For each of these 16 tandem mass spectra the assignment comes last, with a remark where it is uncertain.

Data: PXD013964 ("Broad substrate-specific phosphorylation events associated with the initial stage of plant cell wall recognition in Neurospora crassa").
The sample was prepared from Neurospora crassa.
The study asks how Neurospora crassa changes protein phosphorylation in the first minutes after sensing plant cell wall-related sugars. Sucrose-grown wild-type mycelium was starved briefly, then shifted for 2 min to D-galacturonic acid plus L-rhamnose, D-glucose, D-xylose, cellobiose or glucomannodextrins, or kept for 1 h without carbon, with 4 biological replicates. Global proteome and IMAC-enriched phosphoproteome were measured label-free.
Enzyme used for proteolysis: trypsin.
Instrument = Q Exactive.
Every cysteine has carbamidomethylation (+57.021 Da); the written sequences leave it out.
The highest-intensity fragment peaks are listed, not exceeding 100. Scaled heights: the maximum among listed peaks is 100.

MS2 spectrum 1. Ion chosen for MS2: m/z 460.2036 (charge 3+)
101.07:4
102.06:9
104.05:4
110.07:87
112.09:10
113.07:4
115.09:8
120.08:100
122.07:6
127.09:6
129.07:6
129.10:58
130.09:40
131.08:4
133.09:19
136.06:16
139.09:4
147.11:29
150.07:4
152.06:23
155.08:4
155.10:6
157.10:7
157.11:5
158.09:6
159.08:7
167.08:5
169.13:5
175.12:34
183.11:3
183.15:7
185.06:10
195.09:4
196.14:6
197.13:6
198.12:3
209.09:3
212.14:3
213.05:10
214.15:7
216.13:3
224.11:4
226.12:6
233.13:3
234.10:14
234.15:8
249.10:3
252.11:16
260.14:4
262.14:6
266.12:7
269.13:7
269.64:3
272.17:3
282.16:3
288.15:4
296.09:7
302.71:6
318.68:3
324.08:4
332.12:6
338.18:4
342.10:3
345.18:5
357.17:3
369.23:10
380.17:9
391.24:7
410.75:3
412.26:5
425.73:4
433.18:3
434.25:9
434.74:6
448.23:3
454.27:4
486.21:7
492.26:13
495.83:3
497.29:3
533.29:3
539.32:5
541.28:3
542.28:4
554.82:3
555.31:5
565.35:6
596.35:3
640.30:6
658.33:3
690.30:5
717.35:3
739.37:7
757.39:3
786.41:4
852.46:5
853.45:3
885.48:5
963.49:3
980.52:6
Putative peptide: RMS(+79.97)EFGVGPYR
Confidence in the match: high
Molecular formula: C57H88N17O19PS | Monoisotopic mass: 1377.5901 Da | Explained intensity: 23% | Bond coverage: 4 of 10 | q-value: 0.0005 | Observed mass: 1377.589 Da | Residues the ladder does not order: R1-M2, S3-V7, G8-P9
Interpreted peaks: 175.12 (y1), 338.18 (y2), 492.26 (y4), 288.15 (b2), 157.11 (y1-H2O), 158.09 (y1-NH3), 357.17 (b3-H3PO4), 486.21 (b4-H3PO4), 690.30 (b6-H3PO4), 102.06 (immonium E), 104.05 (immonium M), 112.09 (immonium R-NH3), 120.08 (immonium F)

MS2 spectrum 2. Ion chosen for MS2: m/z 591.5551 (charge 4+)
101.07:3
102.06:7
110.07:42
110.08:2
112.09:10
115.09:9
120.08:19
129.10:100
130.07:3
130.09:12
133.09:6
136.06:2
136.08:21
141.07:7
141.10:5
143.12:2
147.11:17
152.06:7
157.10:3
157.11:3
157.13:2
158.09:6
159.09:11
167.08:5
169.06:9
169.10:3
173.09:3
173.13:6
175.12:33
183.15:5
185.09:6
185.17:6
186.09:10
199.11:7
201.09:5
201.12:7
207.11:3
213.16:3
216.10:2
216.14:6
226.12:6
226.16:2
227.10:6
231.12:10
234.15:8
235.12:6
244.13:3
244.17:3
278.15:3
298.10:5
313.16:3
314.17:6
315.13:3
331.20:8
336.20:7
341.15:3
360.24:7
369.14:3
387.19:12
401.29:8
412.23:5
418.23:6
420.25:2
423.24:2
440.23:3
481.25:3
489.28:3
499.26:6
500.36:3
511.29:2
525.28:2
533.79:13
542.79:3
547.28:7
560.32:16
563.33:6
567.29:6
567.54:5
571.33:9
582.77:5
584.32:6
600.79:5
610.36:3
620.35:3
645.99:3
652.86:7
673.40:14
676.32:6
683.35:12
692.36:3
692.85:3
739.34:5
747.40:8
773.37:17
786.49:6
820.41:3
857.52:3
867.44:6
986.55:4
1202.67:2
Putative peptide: ANEAYWADKISQEALLAEGKR
Confidence in the match: high
Molecular formula: C104H163N29O34 | Monoisotopic mass: 2362.1917 Da | Explained intensity: 24% | Bond coverage: 9 of 20 | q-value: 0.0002 | Observed mass: 2362.191 Da | Residues the ladder does not order: A1-N2, A4-E13, G19-K20
Interpreted peaks: 175.12 (y1), 360.24 (y3), 489.28 (y4), 560.32 (y5), 673.40 (y6), 786.49 (y7), 857.52 (y8), 186.09 (b2), 315.13 (b3), 157.11 (y1-H2O), 169.06 (b2-NH3), 298.10 (b3-NH3), 369.14 (b4-NH3), 158.09 (a2), 314.17 (internal EAL), 101.07 (immonium Q), 102.06 (immonium E), 112.09 (immonium R-NH3), 136.08 (immonium Y), 159.09 (immonium W)

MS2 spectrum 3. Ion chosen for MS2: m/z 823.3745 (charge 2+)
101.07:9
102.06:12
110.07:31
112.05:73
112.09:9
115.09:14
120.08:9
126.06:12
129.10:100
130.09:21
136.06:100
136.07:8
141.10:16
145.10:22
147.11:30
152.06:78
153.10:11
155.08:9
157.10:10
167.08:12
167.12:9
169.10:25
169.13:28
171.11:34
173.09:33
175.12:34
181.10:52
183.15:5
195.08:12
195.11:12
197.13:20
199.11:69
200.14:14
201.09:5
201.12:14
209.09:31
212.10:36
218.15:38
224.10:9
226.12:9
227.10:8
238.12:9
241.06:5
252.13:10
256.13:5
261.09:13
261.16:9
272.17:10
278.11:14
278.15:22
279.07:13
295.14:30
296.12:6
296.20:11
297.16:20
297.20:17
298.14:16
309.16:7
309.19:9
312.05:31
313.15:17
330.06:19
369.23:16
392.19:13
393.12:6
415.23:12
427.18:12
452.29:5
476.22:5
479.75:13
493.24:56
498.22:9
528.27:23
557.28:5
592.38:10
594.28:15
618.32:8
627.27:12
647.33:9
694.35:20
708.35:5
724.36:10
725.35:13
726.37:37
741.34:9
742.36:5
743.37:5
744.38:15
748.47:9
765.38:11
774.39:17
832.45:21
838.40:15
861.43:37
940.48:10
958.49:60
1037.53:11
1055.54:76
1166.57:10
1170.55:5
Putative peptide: TPNPT(+79.97)PPPGLSSSDAK
Confidence in the match: high
Molecular formula: C67H109N18O28P | Monoisotopic mass: 1644.7396 Da | Explained intensity: 39% | Bond coverage: 8 of 15 | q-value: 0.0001 | Observed mass: 1644.734 Da | Residues the ladder does not order: T1-P2, P4-T5, P8-L10, S11-D14
Interpreted peaks: 147.11 (y1), 218.15 (y2), 594.28 (y6), 861.43 (y9), 958.49 (y10), 479.75 (y10++), 1055.54 (y11), 528.27 (y11++), 199.11 (b2), 313.15 (b3), 129.10 (y1-H2O), 130.09 (y1-NH3), 200.14 (y2-H2O), 201.12 (y2-NH3), 940.48 (y10-H2O), 1037.53 (y11-H2O), 618.32 (y13-H3PO4++), 181.10 (b2-H2O), 295.14 (b3-H2O), 296.12 (b3-NH3), 392.19 (b4-H2O), 493.24 (b5-H3PO4), 171.11 (a2), 774.39 (prec-H3PO4++), 252.13 (internal PPG), 309.16 (internal PNP)

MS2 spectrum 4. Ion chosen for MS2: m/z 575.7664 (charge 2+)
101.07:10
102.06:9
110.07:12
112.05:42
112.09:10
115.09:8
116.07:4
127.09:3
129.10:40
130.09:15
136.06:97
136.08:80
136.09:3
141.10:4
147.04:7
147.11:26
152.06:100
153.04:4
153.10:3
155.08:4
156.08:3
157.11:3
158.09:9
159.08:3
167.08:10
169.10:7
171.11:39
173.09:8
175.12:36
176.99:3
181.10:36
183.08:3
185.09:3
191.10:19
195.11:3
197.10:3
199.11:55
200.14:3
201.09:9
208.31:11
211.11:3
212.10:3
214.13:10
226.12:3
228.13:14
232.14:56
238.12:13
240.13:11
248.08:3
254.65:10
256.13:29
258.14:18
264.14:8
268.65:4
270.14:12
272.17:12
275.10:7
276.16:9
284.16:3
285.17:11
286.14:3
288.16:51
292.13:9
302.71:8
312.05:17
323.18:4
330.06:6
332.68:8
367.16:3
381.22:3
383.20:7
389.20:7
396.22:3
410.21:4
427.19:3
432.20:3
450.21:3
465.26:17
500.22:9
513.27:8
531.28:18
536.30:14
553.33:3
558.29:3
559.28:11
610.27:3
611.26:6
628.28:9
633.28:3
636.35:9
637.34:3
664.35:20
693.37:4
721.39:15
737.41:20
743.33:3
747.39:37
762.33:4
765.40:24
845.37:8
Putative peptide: GRAPT(+79.97)AQTPTA
Confidence in the match: high
Molecular formula: C44H76N15O19P | Monoisotopic mass: 1149.5180 Da | Explained intensity: 18% | Bond coverage: 5 of 10 | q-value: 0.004 | Observed mass: 1149.518 Da | Residues the ladder does not order: G1-R2, P4-Q7, T10-A11
Interpreted peaks: 191.10 (y2), 288.16 (y3), 389.20 (y4), 214.13 (b2), 285.17 (b3), 762.33 (b7), 432.20 (b8++), 173.09 (y2-H2O), 270.14 (y3-H2O), 197.10 (b2-NH3), 465.26 (b5-H3PO4), 536.30 (b6-H3PO4), 268.65 (b6-H3PO4++), 664.35 (b7-H3PO4), 332.68 (b7-H3PO4++), 765.40 (b8-H3PO4), 845.37 (b8-H2O), 383.20 (b8-H3PO4++), 101.07 (immonium Q), 112.09 (immonium R-NH3)

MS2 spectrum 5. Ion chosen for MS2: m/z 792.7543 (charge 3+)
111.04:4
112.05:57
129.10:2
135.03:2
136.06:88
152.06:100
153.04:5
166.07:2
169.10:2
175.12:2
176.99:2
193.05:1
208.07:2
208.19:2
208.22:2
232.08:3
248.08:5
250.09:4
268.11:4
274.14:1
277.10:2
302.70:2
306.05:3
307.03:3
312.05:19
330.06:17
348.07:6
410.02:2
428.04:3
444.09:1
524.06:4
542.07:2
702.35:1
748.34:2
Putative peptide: no confident match
Observed mass: 2375.241 Da

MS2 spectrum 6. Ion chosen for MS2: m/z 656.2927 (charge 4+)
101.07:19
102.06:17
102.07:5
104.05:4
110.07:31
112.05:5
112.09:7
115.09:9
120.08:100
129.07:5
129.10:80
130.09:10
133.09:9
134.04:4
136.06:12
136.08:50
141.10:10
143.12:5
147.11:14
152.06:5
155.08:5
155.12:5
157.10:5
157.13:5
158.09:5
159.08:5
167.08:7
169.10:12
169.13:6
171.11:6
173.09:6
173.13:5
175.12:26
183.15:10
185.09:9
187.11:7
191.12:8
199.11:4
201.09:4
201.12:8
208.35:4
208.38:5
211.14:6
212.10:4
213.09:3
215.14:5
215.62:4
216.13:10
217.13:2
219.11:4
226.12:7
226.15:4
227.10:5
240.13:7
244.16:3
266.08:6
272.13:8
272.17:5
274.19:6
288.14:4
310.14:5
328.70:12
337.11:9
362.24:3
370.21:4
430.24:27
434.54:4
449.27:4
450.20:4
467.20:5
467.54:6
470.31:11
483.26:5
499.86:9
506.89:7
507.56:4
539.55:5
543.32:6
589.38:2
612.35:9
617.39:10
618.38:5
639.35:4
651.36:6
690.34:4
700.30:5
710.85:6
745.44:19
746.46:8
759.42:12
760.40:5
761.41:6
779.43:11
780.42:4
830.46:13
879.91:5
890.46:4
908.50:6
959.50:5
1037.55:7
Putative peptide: unidentified
Observed mass: 2621.142 Da

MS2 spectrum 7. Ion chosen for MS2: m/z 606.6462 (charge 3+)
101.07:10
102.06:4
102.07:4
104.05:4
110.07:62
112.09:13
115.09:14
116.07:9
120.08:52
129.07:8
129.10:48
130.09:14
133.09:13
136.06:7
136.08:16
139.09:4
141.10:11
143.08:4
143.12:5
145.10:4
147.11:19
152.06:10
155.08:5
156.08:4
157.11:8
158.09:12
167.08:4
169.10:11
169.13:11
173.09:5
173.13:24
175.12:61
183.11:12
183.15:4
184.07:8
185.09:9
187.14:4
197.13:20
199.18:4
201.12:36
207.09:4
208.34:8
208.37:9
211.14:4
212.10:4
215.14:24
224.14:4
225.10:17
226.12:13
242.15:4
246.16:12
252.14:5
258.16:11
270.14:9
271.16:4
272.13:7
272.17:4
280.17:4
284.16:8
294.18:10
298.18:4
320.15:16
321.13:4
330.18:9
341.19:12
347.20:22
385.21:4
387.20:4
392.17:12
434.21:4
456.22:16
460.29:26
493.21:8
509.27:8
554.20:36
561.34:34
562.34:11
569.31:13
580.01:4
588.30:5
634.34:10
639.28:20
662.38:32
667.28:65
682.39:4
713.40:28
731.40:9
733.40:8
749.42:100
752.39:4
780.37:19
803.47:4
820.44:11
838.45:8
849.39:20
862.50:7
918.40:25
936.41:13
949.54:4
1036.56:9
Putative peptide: unknown
Observed mass: 1816.917 Da

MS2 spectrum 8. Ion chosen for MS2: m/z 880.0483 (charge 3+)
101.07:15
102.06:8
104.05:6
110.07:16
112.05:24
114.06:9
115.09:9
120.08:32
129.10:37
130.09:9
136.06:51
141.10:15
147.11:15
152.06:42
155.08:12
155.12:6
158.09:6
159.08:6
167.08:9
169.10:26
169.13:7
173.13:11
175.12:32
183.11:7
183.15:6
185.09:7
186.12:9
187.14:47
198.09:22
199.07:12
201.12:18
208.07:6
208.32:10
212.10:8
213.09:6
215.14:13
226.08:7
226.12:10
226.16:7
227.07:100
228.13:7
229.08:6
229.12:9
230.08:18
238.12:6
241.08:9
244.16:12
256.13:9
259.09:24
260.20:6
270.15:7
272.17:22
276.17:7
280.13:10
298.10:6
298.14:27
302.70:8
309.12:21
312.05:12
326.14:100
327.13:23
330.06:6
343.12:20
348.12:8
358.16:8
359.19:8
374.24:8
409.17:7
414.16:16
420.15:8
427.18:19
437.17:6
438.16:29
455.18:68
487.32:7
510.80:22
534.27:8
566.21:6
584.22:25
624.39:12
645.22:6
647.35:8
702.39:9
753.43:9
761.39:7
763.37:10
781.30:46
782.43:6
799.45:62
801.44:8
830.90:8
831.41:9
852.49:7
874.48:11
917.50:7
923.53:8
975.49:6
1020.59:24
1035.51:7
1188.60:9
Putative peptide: no reliable match
Observed mass: 2637.123 Da

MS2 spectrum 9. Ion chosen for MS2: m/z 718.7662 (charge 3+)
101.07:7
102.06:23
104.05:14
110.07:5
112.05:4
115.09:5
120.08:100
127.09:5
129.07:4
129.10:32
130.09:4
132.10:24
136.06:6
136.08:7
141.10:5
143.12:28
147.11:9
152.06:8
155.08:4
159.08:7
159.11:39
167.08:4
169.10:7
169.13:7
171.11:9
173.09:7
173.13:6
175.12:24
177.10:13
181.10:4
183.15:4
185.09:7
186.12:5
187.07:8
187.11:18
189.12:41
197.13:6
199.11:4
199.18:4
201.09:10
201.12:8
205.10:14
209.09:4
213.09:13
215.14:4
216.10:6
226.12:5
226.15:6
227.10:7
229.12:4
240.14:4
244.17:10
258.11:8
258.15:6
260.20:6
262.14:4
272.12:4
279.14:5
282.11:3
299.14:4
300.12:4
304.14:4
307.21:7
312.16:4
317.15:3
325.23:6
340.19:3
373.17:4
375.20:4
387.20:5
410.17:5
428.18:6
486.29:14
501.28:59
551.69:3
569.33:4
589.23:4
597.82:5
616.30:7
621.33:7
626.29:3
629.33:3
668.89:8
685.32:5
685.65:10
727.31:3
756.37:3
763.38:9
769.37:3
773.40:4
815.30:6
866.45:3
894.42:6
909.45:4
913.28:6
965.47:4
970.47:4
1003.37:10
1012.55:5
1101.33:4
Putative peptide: no reliable match
Observed mass: 2153.277 Da

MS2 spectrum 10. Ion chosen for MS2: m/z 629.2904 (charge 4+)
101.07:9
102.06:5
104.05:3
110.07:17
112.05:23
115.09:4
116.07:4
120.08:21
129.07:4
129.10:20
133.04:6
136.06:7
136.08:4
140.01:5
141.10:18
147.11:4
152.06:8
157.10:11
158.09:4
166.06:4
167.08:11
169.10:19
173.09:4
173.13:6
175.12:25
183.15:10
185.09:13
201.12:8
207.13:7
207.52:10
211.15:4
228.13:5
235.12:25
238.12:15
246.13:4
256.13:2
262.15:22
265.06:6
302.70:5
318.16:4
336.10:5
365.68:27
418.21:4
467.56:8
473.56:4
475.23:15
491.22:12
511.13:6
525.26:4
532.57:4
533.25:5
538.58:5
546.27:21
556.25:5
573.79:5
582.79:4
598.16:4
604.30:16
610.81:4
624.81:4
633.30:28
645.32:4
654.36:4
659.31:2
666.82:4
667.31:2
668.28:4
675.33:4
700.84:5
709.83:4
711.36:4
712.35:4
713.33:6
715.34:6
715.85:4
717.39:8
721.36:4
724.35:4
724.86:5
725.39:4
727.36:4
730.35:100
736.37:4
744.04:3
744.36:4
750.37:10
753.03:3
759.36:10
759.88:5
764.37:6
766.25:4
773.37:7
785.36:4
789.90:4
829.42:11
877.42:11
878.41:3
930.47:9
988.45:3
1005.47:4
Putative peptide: no reliable match
Observed mass: 2513.132 Da

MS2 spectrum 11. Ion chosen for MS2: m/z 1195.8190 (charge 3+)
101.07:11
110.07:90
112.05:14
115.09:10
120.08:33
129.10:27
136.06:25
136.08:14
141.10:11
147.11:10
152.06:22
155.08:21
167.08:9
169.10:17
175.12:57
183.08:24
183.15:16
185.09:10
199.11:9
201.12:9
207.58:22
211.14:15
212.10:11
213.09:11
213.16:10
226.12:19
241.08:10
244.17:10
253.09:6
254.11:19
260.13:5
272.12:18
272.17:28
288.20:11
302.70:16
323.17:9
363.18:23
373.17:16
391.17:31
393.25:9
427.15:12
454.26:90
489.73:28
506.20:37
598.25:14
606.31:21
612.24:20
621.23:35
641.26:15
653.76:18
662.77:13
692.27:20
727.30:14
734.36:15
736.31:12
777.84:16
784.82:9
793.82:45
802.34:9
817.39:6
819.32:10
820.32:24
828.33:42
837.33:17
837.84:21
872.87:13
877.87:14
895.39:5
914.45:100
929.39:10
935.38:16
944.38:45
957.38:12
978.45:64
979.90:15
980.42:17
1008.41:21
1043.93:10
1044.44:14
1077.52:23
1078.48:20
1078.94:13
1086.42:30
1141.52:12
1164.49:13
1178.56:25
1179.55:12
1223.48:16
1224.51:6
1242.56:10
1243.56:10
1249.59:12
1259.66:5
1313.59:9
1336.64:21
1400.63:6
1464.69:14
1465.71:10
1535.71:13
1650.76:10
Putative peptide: no confident match
Observed mass: 3584.435 Da

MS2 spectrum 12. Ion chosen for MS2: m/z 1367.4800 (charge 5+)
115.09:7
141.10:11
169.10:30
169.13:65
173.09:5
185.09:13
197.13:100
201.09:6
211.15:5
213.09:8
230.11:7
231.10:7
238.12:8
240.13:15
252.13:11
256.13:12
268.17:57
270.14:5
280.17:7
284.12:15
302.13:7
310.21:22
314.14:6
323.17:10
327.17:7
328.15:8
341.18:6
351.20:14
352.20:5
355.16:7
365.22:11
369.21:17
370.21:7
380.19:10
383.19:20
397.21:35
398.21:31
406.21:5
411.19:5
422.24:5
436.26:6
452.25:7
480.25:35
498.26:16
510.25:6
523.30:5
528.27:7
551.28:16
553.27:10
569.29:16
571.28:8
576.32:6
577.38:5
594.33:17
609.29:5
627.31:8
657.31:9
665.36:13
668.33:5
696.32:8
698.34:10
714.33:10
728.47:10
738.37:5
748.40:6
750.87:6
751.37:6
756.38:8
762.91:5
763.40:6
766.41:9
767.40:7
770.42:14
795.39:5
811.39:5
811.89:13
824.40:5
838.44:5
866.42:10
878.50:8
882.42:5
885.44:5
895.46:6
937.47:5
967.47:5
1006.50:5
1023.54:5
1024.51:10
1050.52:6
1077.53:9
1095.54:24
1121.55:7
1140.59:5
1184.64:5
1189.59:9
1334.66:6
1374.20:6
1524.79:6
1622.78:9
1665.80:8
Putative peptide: not identified
Observed mass: 6832.364 Da

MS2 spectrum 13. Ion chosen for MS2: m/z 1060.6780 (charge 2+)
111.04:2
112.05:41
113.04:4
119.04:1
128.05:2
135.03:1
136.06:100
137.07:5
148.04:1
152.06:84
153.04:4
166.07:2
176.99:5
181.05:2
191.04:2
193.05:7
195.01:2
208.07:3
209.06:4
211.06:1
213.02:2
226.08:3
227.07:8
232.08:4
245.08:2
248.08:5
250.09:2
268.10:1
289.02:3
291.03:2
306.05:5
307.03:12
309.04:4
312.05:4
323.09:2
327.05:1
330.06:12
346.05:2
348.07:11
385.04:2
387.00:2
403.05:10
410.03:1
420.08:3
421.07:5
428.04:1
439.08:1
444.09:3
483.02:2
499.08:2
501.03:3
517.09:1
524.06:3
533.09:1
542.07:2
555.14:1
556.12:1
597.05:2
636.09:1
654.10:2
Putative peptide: no confident match
Observed mass: 2119.341 Da

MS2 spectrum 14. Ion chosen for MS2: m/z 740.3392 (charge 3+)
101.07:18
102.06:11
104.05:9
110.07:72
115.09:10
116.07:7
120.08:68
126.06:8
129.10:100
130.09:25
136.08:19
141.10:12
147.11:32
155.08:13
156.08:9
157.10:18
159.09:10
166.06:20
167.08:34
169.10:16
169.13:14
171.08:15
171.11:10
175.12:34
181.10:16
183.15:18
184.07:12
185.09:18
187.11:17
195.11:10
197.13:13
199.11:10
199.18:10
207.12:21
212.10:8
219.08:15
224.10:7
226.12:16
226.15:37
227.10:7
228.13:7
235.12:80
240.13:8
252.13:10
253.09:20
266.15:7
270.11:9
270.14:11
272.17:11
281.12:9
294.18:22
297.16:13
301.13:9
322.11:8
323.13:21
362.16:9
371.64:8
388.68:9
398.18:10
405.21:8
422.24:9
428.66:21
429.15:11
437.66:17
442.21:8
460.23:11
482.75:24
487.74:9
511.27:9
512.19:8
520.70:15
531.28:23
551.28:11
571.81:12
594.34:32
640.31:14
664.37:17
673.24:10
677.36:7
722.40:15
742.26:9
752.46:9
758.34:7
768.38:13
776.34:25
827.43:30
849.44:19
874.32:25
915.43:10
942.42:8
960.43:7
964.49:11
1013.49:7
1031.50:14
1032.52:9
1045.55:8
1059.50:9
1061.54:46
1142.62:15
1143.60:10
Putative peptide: unidentified
Observed mass: 2217.996 Da

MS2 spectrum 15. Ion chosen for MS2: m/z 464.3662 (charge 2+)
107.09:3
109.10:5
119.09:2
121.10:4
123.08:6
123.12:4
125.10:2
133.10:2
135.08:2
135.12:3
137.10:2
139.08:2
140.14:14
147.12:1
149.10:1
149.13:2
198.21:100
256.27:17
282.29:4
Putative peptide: no peptide assigned
Observed mass: 926.718 Da

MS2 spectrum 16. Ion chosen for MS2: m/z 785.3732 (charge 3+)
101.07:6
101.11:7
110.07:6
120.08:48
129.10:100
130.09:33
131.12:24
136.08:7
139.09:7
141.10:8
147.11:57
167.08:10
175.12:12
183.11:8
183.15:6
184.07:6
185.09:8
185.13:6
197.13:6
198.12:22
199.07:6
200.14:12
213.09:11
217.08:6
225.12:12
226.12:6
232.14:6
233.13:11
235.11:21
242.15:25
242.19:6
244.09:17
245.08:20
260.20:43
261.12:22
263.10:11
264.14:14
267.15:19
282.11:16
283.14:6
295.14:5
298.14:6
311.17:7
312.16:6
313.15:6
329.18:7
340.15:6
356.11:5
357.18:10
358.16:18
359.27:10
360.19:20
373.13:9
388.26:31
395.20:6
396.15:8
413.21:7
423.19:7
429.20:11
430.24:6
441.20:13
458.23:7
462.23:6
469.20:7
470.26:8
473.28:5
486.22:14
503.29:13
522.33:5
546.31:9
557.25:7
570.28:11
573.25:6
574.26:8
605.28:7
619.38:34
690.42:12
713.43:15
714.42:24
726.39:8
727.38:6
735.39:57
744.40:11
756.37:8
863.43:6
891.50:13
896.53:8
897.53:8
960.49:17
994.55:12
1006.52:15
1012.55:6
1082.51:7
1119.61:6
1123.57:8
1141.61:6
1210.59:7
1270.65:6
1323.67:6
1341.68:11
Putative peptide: no reliable match
Observed mass: 2353.098 Da